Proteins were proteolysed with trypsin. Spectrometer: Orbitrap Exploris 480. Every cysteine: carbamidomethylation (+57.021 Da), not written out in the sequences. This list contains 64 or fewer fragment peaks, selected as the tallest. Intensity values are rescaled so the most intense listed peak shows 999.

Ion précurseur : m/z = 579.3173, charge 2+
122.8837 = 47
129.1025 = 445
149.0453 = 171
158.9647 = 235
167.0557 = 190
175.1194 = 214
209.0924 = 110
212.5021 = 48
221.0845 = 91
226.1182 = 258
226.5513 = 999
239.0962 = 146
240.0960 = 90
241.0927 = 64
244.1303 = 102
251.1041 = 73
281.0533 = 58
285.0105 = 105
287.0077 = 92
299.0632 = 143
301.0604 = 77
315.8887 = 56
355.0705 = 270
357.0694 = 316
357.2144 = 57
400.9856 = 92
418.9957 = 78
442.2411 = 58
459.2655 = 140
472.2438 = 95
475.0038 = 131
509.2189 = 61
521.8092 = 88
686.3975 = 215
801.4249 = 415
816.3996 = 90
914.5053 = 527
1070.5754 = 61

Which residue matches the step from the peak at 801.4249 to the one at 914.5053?
Spacing 113.0804 -> leucine or isoleucine (L/I), residue mass 113.0841.

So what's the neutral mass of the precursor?
1156.620 Da, where the mass equals 2 times (m/z − 1.00728).

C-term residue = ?
Arginine, R.

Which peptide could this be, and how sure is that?
DKLDNIQGVR - 99%

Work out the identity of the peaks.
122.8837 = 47 [?]
129.1025 = 445 [?]
149.0453 = 171 [?]
158.9647 = 235 [?]
167.0557 = 190 [?]
175.1194 = 214 [y1]
209.0924 = 110 [?]
212.5021 = 48 [?]
221.0845 = 91 [?]
226.1182 = 258 [b2-H2O]
226.5513 = 999 [?]
239.0962 = 146 [?]
240.0960 = 90 [?]
241.0927 = 64 [?]
244.1303 = 102 [b2]
251.1041 = 73 [?]
281.0533 = 58 [?]
285.0105 = 105 [?]
287.0077 = 92 [?]
299.0632 = 143 [?]
301.0604 = 77 [?]
315.8887 = 56 [?]
355.0705 = 270 [?]
357.0694 = 316 [?]
357.2144 = 57 [b3]
400.9856 = 92 [?]
418.9957 = 78 [?]
442.2411 = 58 [y4-NH3]
459.2655 = 140 [y4]
472.2438 = 95 [b4]
475.0038 = 131 [?]
509.2189 = 61 [?]
521.8092 = 88 [y9²⁺]
686.3975 = 215 [y6]
801.4249 = 415 [y7]
816.3996 = 90 [?]
914.5053 = 527 [y8]
1070.5754 = 61 [?]

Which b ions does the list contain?
b2, b3 and b4.

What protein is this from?
Glycosyltransferase family 20 protein (DAEQUDRAFT_265119, A0A165QFY7, Daedalea quercina), residues 450 to 459; number of other genes with the same peptide: 1.

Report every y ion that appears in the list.
y1, y4, y6, y7, y8 and y9.

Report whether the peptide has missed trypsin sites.
Cleavage did not occur after K2; the total is 1.